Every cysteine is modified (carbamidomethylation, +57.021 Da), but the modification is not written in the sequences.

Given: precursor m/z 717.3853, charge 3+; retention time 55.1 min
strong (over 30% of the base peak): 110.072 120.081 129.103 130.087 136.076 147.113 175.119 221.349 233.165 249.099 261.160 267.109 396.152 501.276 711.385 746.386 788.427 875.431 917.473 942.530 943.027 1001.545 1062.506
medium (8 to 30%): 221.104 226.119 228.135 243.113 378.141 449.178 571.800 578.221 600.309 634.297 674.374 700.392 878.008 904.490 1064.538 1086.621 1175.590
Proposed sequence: EHEAEINKLNELKENLVK
Conf.: 60%
Observed mass: 2149.134 Da
What each peak is: 129.10 = y1-H2O | 267.11 = b2 | 711.39 = parent-H2O+++ | 147.11 = y1 | 249.10 = b2-H2O | 943.03 = y16++ isotope | 110.07 = Imm-H | 942.53 = y16++ | 130.09 = y1-NH3 | 396.15 = b3 | 878.01 = y15++ | 1086.62 = y9 | 674.37 = y17+++ | 378.14 = b3-H2O | 1064.54 = b9 | 578.22 = b5-H2O | 449.18 = b4-H2O

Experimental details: This sample is of Homo sapiens origin. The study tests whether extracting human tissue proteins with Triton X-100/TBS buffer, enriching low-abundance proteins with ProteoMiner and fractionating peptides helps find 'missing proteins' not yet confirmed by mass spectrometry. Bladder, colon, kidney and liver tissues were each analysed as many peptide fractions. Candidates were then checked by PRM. The sample: material: kidney tissue; method: LC-MS/MS, Q Exactive HF. The digest was prepared with trypsin. Peptides were fragmented with HCD.